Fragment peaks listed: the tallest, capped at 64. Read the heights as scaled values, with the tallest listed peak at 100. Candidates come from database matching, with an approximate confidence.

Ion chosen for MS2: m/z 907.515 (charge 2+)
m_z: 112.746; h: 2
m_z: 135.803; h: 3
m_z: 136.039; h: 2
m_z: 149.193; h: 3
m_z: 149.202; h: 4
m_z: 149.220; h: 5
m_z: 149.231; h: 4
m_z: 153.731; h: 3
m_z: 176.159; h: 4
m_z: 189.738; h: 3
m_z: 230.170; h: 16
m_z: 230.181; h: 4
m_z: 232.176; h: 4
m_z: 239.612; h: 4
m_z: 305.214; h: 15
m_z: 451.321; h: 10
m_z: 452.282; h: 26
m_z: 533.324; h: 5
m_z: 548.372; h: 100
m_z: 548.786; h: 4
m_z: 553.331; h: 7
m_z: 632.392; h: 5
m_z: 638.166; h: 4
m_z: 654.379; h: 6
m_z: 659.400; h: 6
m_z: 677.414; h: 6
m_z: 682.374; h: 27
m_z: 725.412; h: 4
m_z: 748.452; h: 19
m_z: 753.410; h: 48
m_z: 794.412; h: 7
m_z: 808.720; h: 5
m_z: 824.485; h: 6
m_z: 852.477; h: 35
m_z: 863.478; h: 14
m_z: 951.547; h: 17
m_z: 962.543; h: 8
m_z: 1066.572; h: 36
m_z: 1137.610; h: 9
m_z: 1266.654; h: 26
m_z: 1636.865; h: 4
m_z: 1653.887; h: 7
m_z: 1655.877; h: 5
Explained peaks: 451.32 y1 +K(tmtpro), 548.37 y2 +P, 677.41 y3 +E, 748.45 y4 +A, 863.48 y5 +D, 962.54 y6 +V, 452.28 b1 +(tmtpro)-F, 553.33 b2 +T, 682.37 b3 +E, 753.41 b4 +A, 852.48 b5 +V, 951.55 b6 +V, 1066.57 b7 +D, 1137.61 b8 +A, 1266.65 b9 +E, 659.40 y3-H2O, 654.38 a3, 725.41 a4, 824.49 a5, 305.21 tag ion
ID: (tmtpro)-FTEAVVDAEPK(tmtpro) (99%)
Modified residues: a TMTpro tag on the N-terminus and a TMTpro tag on K11
Calculated mass: 1813.0119 Da
Share of listed intensity explained: 80%
Bond coverage: 10 of 10
Protein: ABI family member 3 binding protein (Abi3bp, A0A338P6S8)
Neutral mass: 1813.015 Da
Order taken from the database: none

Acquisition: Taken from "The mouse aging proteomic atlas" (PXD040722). In terms of species, the sample is from Mus musculus. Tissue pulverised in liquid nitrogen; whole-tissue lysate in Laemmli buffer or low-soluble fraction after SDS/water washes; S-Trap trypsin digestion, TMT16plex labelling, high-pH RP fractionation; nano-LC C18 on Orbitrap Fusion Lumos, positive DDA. Sample details: strain: C57BL/6J; genotype: wild type; mixed in run: ages 6, 15, 24 and 30 months. The digestion used trypsin. The instrument was Orbitrap Fusion Lumos.